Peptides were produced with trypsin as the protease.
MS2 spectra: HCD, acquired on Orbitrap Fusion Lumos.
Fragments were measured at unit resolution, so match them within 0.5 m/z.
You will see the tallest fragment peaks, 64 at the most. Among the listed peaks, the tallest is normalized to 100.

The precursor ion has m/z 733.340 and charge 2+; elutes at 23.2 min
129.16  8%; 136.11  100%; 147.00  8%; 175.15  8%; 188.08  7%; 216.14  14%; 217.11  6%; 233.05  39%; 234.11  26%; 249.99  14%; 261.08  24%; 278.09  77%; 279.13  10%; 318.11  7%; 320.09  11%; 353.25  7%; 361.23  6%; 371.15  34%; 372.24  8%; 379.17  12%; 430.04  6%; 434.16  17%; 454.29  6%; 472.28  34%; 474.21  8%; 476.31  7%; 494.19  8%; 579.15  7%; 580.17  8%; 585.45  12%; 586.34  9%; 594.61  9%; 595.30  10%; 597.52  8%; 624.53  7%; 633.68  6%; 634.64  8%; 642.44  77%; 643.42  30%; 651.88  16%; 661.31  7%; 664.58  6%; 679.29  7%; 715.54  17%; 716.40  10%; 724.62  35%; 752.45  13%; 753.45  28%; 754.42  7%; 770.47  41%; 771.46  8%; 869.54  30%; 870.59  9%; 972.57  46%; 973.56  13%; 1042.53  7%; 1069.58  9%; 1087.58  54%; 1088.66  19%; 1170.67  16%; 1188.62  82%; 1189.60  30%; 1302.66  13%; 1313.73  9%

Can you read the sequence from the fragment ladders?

Precursor m/z 733.340, charge 2+, neutral mass 1464.665 Da.

y-ion series, C-terminus onward, starting at 19.018 (water plus a proton):
y ion 371.15: +352.13 = a gap of unknown composition
y ion 472.28: +101.13 = T
y ion 585.45: +113.17 = L/I
y ion 642.44: +56.99 = G
y ion 770.47: +128.03 = K/Q
y ion 869.54: +99.07 = V
y ion 972.57: +103.03 = C
y ion 1087.58: +115.01 = D
y ion 1188.62: +101.04 = T
y ion 1302.66: +114.04 = N
Last y ion to whole peptide (MH+): 163.01 = Y

b ladder, read from the N-terminal end, beginning with a proton (1.007):
b2 278.09: +277.08 = a mass that would fit N + Y
b3 379.17: +101.08 = T
b4 494.19: +115.02 = D

From these steps alone: YNTDCV(K/Q)GLT{352.13}. Any L could be I.

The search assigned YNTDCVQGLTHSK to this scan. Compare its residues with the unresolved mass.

- HSK: calculated 352.186, observed 352.13
The peptide's calculated mass is 1464.667 Da.

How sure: 99%
Assignments: y1-H2O+ (129.16) | y2-H2O+ (216.14) | b2-NH3+ (261.08) | b2+ (278.09) | y3-H2O+ (353.25) | b3-H2O+ (361.23) | y3+ (371.15) | y3+ isotope (372.24) | b3+ (379.17) | y4-H2O+ (454.29) | y4+ (472.28) | b4-H2O+ (476.31) | b4+ (494.19) | b5-H2O+ (579.15) | b5-NH3+ (580.17) | y5+ (585.45) | y6-H2O+ (624.53) | y6+ (642.44) | y6+ isotope (643.42) | y12++ (651.88) | b6-NH3+ (679.29) | precursor-H2O++ (724.62) | y7-H2O+ (752.45) | y7-NH3+ (753.45) | y7-NH3+ isotope (754.42) | y7+ (770.47) | y7+ isotope (771.46) | y8+ (869.54) | y8+ isotope (870.59) | y9+ (972.57) | y9+ isotope (973.56) | y10-H2O+ (1069.58) | y10+ (1087.58) | y10+ isotope (1088.66) | y11-H2O+ (1170.67) | y11+ (1188.62) | y11+ isotope (1189.60) | y12+ (1302.66)